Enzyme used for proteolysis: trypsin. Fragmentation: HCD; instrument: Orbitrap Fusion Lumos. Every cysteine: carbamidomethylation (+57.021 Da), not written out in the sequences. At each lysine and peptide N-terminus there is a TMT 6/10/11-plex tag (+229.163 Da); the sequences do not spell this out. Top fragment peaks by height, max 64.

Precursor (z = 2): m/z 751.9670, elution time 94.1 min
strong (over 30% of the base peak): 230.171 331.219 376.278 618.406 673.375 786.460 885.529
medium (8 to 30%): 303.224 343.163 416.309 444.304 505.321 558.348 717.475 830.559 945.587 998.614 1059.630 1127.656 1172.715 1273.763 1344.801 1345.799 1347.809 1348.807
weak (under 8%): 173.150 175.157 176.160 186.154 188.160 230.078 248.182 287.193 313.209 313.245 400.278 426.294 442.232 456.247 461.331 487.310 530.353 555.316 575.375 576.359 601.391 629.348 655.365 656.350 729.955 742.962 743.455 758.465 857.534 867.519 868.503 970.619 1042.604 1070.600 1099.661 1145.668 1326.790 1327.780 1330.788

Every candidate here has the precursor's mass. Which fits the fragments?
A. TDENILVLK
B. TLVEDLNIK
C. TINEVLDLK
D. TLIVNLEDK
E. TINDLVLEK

Best fit: E
Looking at matched b and y ions, we get 4 for A, 6 for B, 10 for C, 6 for D and 16 for E.

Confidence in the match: 0.99
Labelled peaks: internal ND at 230.078; intact tag at 230.171; a1 at 303.224; b1 at 331.219; internal IND at 343.163; y1 at 376.278; a2 at 416.309; b2-H2O at 426.294; internal NDLV at 442.232; b2 at 444.304; internal INDL at 456.247; y2-H2O at 487.310; y2 at 505.321; a3 at 530.353; b3 at 558.348; y3 at 618.406; b4-H2O at 655.365; b4-NH3 at 656.350; b4 at 673.375; y4 at 717.475; parent-H2O++ at 742.962; parent-NH3++ at 743.455; a5 at 758.465; b5 at 786.460; y5 at 830.559; a6 at 857.534; b6-H2O at 867.519; b6-NH3 at 868.503; b6 at 885.529; y6 at 945.587; a7 at 970.619; b7 at 998.614; y7-NH3 at 1042.604; y7 at 1059.630; a8 at 1099.661; b8 at 1127.656; y8 at 1172.715